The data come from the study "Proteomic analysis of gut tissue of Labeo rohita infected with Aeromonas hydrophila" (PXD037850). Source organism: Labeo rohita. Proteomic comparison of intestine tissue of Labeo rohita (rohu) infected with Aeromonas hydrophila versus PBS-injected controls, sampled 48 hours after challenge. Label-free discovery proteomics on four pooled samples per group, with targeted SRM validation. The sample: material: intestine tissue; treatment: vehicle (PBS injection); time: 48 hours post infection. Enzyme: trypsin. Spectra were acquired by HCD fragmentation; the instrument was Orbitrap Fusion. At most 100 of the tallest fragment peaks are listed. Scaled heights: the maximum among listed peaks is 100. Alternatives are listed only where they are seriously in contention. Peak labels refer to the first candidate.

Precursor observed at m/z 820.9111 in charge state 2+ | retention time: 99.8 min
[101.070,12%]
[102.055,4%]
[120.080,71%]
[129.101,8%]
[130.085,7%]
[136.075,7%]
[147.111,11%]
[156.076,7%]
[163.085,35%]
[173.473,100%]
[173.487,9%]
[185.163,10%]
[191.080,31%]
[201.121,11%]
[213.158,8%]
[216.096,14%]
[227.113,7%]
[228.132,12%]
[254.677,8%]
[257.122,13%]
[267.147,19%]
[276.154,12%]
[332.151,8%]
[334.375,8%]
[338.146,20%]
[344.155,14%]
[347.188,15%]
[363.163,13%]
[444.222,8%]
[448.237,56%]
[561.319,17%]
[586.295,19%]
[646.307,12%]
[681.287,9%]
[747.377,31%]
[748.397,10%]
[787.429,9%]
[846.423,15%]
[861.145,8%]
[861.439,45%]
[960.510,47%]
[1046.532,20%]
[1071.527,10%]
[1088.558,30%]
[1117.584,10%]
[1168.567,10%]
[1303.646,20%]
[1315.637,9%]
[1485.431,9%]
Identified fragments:
y1 +K	147.111
y2 +E	276.154
y3 +A	347.188
y4 +T	448.237
y5 +I	561.319
y7 +NW	861.439
y8 +V	960.510
y9 +Q	1088.558
y11 +SQ	1303.646
b1 +[Carbamyl]-F	191.080
b2 +F	338.146
b5 +SQQ	681.287
y1-H2O	129.101
y1-NH3	130.085
y9-NH3	1071.527
a1	163.085
SQ internal	216.096
QV internal	228.132
QQ internal	257.122
SQQ internal	344.155
FSQ internal	363.163
imm Q	101.070
imm E	102.055
imm F	120.080
Possible identities:
* [Carbamyl]-FFSQQVNWITAEK, 85%
Modified residues: carbamylation on the N-terminus | Monoisotopic mass: 1639.7995 Da | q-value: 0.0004 | Measured neutral mass: 1639.808 Da | Stretches of unproven order: S3-Q4, N7-W8